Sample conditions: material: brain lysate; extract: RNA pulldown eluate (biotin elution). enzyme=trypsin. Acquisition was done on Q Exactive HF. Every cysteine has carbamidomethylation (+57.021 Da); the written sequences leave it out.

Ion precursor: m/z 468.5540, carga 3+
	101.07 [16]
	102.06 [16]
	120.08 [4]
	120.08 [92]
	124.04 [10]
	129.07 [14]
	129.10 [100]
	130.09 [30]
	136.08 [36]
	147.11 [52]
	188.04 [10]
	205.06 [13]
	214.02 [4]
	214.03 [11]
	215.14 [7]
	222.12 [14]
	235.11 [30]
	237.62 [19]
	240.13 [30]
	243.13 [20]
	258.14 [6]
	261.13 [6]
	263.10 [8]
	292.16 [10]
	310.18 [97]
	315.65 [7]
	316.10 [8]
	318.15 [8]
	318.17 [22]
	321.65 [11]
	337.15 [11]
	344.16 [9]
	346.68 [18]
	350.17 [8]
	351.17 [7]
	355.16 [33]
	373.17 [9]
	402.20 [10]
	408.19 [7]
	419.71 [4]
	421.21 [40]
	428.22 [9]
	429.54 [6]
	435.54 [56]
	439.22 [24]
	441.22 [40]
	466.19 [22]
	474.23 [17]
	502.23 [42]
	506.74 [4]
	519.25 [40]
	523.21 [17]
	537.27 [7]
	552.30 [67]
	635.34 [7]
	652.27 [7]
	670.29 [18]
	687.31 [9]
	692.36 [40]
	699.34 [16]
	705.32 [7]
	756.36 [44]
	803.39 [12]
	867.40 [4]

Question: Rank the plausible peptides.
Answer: EKDFQGM(ox)LEYK
How sure: high, 99%
Also possible: none found

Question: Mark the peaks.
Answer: 101.07 -> immonium Q | 102.06 -> a1 | 120.08 -> immonium F | 129.10 -> y1-18 | 130.09 -> y1-17 | 136.08 -> immonium Y | 147.11 -> y1 | 205.06 -> internal GM(ox) | 215.14 -> internal LE-28 | 235.11 -> internal DF-28 | 240.13 -> b2-18 | 243.13 -> internal LE | 258.14 -> b2 | 261.13 -> internal M(ox)L | 263.10 -> internal DF | 292.16 -> y2-18 | 310.18 -> y2 | 315.65 -> b5-18^2 | 318.15 -> internal GM(ox)L | 318.17 -> y5-64^2 | 344.16 -> b6-18^2 | 350.17 -> y5^2 | 355.16 -> b3-18 | 373.17 -> b3 | 421.21 -> y3-18 | 439.22 -> y3 | 502.23 -> b4-18 | 519.25 -> internal KDFQ | 552.30 -> y4 | 635.34 -> y5-64 | 687.31 -> b6-18 | 692.36 -> y6-64 | 699.34 -> y5 | 705.32 -> b6 | 756.36 -> y6 | 867.40 -> y7-17

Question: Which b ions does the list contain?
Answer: b2, b3 and b6.